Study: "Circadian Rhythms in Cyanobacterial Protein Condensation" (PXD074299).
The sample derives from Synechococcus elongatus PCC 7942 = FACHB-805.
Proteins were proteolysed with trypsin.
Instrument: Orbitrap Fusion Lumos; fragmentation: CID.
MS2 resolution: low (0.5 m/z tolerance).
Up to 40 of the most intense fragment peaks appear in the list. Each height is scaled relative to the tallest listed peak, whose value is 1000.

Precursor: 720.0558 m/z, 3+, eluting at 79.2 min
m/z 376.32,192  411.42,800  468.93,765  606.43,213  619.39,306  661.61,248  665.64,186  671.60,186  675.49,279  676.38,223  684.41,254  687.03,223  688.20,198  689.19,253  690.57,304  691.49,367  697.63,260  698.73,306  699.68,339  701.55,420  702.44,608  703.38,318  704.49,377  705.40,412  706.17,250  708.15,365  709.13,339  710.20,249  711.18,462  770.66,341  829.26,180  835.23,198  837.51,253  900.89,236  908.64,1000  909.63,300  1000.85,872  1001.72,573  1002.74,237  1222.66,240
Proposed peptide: [+229.1629]-IFEAFAQADDSTTRK[+229.1629] (99%)
Formula: C90[13C]8H154N22[15N]2O30 | Monoisotopic mass: 2157.1472 Da | Precursor mass error: -0.7 ppm | Cleavages seen: 8 of 14 | Precursor neutral mass: 2157.146 Da | Order taken from the database: A6-D9, S11-R14
Fragment matches:
y1 376.32
y5^2 411.42
y6^2 468.93
y14^3 606.43
b3 619.39
y10^2 661.61
b4 690.57
y12^2 770.66
y13^2 835.23
b5 837.51
b6 or y14^2 908.64
b9 1222.66